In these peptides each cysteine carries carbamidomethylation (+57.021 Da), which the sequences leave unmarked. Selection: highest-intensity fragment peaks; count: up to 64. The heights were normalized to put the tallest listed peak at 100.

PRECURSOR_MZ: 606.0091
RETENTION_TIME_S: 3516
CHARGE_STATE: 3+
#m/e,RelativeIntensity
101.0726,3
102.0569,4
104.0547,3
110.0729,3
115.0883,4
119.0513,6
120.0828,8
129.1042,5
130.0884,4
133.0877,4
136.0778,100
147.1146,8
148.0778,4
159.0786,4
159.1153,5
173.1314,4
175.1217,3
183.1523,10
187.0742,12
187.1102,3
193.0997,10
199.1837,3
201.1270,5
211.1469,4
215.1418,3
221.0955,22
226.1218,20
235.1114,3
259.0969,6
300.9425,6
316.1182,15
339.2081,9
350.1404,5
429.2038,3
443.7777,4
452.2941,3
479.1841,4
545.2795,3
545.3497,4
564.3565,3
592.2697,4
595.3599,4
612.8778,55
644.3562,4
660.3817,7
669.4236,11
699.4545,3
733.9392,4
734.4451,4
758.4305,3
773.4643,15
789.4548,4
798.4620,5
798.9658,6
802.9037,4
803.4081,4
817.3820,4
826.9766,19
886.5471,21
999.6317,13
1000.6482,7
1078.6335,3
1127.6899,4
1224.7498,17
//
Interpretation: YGEELPQIIIDRLEK [very high, 99%]
Modified residues: none
Monoisotopic mass: 1814.9778 Da
Precursor error: +15.2 ppm
Explained intensity: 82%
Bonds covered: 12 of 14
Residues the ladder does not order: R12-E14
Ions assigned:
immonium Y 136.0778
y10(2+) 612.8778
b2 221.0955
y7 886.5471
internal PQ 226.1218
y14(2+) 826.9766
y10 1224.7498
internal GEE 316.1182
y6 773.4643
y8 999.6317
internal GE 187.0742
y11(2+) 669.4236
internal LP-CO 183.1523
a2 193.0997
internal LPQ 339.2081
y1 147.1146
y5 660.3817
y13(2+) 13C 798.9658
internal EE 259.0969
b3 350.1404
y1-H2O 129.1042
y13(2+) 798.4620
y12(2+) 13C 734.4451
immonium E 102.0569
y12(2+) 733.9392
y4 545.3497
internal GE-CO 159.0786
b4 479.1841
b5 592.2697
y1-NH3 130.0884
b7 817.3820
y7(2+) 443.7777
y9 1127.6899
internal LP 211.1469
y13-H2O(2+) 789.4548
internal LPQI 452.2941
internal GEEL 429.2038
y9(2+) 564.3565
immonium Q 101.0726

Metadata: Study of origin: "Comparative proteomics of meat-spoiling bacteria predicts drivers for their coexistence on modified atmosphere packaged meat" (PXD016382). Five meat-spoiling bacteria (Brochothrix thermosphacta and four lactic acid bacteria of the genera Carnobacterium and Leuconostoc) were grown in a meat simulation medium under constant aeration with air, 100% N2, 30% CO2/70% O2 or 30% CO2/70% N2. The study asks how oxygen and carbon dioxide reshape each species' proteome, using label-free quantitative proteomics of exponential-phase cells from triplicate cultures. Experimental condition: material: bacterial cells; medium: meat simulation medium; time: exponential growth phase. Proteins were subjected to digestion with trypsin. Note that the data were acquired on Q Exactive HF-X with HCD fragmentation.